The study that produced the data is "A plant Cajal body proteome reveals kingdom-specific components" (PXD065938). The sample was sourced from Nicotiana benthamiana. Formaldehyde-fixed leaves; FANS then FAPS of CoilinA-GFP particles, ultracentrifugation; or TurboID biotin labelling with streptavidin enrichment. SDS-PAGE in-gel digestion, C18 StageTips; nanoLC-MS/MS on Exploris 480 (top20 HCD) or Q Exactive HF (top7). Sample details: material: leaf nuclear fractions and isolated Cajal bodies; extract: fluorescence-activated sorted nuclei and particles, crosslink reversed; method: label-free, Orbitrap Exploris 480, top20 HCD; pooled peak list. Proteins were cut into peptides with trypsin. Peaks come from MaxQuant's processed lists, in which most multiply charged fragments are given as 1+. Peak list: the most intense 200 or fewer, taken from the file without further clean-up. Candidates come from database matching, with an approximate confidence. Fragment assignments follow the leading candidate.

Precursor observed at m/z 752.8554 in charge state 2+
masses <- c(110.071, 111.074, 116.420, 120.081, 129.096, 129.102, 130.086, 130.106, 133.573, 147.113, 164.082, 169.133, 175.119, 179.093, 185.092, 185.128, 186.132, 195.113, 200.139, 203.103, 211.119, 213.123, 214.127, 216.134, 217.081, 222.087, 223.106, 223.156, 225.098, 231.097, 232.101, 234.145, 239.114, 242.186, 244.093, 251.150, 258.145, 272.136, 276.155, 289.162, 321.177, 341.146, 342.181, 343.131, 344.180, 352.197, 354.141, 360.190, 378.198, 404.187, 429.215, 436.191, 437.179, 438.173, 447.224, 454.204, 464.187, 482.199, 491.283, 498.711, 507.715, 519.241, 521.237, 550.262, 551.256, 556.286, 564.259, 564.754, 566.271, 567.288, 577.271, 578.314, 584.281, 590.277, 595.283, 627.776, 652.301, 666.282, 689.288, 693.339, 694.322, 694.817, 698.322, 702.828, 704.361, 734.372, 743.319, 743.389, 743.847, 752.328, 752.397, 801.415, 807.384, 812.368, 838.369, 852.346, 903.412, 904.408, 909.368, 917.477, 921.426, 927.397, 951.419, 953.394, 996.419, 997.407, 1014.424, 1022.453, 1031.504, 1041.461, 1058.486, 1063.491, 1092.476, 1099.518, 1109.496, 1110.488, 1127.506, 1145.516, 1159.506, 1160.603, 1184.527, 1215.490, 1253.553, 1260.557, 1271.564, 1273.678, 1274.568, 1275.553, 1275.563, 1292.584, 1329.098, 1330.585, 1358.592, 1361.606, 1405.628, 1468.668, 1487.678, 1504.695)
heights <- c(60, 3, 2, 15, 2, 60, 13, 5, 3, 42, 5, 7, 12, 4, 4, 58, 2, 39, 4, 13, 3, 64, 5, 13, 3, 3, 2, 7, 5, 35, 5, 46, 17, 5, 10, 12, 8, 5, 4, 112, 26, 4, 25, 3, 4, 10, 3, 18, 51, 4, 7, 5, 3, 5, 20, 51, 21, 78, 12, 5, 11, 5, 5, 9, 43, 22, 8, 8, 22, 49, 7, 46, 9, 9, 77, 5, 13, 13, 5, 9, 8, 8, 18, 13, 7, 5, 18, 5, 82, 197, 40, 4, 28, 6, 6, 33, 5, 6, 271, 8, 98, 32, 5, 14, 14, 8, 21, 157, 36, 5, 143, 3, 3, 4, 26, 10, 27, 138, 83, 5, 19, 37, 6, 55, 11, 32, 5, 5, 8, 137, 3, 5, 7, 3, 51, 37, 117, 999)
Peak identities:
110.07  Imm-H
111.07  Imm-H isotope
120.08  Imm-F
129.10  y1-H2O
130.09  y1-NH3
130.11  y1-H2O isotope
147.11  y1
185.13  a2
186.13  a2 isotope
195.11  b2-H2O
213.12  b2
214.13  b2 isotope
216.13  y2-H2O
225.10  int SH
234.15  y2
258.15  int SLG
321.18  y3
342.18  b3-H2O
360.19  b3
378.20  y4
429.22  b4-H2O
447.22  b4
491.28  y5
498.71  b9-H2O^2
507.72  b9^2
521.24  y10-NH3^2
556.29  a5
564.26  b10^2
564.75  y11-NH3^2
566.27  b5-H2O
578.31  y6
584.28  b5
627.78  b12-NH3^2
693.34  y7
698.32  b6
743.85  precursor-H2O^2
807.38  y8
812.37  b7
903.41  y9-H2O
904.41  y9-NH3
921.43  y9
927.40  b8
996.42  b9-H2O
997.41  b9-NH3
1014.42  b9
1041.46  y10-NH3
1058.49  y10
1099.52  a10
1109.50  b10-H2O
1127.51  b10
1145.52  y11
1184.53  b11
1253.55  b12-H2O
1271.56  b12
1274.57  y12-H2O
1275.56  y12-NH3
1292.58  y12
1358.59  b13
1361.61  y13-H2O
1504.70  precursor
Sequence: [Delta:H(2)C(2)]-VSFSHNNDSLGSSK (about even)
Measured neutral mass: 1503.696 Da